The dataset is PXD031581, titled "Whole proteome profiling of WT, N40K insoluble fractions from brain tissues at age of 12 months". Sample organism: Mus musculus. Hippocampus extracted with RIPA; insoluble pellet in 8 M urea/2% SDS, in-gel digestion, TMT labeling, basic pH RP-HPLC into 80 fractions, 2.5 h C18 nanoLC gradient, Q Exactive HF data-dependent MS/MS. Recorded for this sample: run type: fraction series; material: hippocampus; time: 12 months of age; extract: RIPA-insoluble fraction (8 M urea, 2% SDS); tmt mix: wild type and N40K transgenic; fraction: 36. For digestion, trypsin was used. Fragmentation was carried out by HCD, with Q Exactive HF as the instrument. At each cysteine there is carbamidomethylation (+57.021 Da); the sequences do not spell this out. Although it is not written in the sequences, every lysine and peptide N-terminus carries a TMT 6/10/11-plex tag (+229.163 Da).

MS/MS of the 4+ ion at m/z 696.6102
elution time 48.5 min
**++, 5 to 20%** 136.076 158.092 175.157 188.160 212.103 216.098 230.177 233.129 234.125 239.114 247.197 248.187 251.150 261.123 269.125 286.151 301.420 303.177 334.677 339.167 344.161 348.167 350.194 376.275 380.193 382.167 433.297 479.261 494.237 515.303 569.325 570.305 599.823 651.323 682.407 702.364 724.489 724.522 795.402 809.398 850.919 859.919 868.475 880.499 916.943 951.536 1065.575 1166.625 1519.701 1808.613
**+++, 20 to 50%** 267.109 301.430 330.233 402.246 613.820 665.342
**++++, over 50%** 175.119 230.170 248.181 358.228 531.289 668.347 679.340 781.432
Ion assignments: 668.35 (y5) | 230.17 (whole tag) | 679.34 (b10++) | 358.23 (b1) | 781.43 (y6) | 531.29 (y4) | 175.12 (y1) | 402.25 (y3) | 330.23 (a1) | 613.82 (b9++) | 267.11 (int. HE) | 251.15 (int. IH) | 334.68 (y5++) | 916.94 (b14++) | 233.13 (int. PY-CO) | 286.15 (y2-NH3) | 569.33 (b3) | 850.92 (b13-H2O++) | 380.19 (int. IHE) | 880.50 (y7) | 216.10 (int. TN) | 868.48 (b6) | 570.31 (b8++) | 303.18 (y2) | 136.08 (Y immonium) | 239.11 (int. HE-CO) | 158.09 (y1-NH3) | 1065.58 (y9) | 951.54 (y8) | 261.12 (int. PY) | 212.10 (int. PN) | 651.32 (y5-NH3) | 479.26 (int. VIHE) | 494.24 (int. HEVQ) | 682.41 (b4) | 809.40 (b12++) | 859.92 (b13++) | 1166.63 (y10)
Assignment: QPNLADRDSMPYTNAVIHEVQR (prob. 99%)
Calculated monoisotopic mass: 2782.4024 Da | Mass error: +3.4 ppm | Backbone bonds with an ion: 17 of 21 | Organism: Mus musculus | Residues whose order the peaks leave open: P2-N3, A5-D6, R7-D8, P11-Y12